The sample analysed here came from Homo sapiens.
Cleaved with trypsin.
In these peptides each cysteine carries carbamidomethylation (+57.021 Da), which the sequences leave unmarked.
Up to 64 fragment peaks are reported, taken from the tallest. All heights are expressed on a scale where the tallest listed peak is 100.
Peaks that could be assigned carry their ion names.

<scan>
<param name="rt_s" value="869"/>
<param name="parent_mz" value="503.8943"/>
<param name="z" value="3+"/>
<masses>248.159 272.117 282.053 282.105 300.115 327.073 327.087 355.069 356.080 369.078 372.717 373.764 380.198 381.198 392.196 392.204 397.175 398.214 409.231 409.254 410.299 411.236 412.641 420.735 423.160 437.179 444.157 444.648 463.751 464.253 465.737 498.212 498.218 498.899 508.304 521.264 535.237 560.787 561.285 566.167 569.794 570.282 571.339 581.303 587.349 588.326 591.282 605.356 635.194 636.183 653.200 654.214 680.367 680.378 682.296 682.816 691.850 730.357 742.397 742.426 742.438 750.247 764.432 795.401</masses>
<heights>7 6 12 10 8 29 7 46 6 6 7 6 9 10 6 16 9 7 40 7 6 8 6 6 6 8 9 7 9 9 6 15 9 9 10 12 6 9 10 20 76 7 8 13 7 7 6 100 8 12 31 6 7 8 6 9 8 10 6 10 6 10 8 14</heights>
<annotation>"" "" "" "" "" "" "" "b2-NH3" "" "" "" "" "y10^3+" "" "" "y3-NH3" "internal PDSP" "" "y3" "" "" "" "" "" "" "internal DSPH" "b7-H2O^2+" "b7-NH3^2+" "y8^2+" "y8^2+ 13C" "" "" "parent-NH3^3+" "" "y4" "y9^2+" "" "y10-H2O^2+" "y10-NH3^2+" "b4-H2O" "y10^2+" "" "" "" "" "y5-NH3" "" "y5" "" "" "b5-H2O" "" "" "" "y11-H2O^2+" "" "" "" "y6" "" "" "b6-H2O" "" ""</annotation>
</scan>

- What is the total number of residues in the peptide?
  Its length is 12 residues.

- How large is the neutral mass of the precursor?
  The calculation (m/z − 1.00728) × 3 returns 1508.661 Da.

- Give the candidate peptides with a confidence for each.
  QY[Phospho]PDSPHPVPHR
Probability correct: 0.99